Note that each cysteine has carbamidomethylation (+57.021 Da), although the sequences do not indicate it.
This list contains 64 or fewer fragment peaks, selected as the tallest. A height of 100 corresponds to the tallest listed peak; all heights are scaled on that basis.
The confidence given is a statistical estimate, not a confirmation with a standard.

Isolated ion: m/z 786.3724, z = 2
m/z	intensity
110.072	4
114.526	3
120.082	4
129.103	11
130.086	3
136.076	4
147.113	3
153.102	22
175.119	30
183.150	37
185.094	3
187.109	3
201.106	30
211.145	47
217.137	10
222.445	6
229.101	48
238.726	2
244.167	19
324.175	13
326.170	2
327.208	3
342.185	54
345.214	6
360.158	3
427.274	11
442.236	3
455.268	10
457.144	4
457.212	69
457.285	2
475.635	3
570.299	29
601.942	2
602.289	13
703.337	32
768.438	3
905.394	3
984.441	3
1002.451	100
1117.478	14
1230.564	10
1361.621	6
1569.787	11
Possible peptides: {"LPMLDPSDTPSGADR": "99%"}
PTMs: none | Calculated monoisotopic mass: 1570.7297 Da | Precursor mass error: +0.3 ppm | Bonds covered: 8 of 14 | Source protein: Peptidase A1 domain-containing protein (SMACR_03889, A0A8S8ZQ20) | Residues: 252-266 | Species: Sordaria macrospora | Residues the ladder does not order: L1-P2, S7-D8, P10-D14
Labelled peaks: y1 175.119, y6 602.289, y7 703.337, y9 905.394, y10 1002.451, y11 1117.478, y12 1230.564, b2 211.145, b3 342.185, b4 455.268, b5 570.299, y10-H2O 984.441, b3-H2O 324.175, a2 183.150, a4 427.274, internal PS 185.094, internal PM-CO 201.106, internal PM 229.101, internal LDP 326.170, internal MLD 360.158, internal PMLD 457.212

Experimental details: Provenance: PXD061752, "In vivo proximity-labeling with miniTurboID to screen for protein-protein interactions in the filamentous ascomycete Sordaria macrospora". Taxonomy: Sordaria macrospora. The sample: material: mycelium, biotin affinity-enriched proteins; medium: Biomalt maize medium. Proteins were digested with trypsin. The measurements were made on Q Exactive HF. Where isotope peaks gave a fragment's charge, it was converted to its singly charged m/z.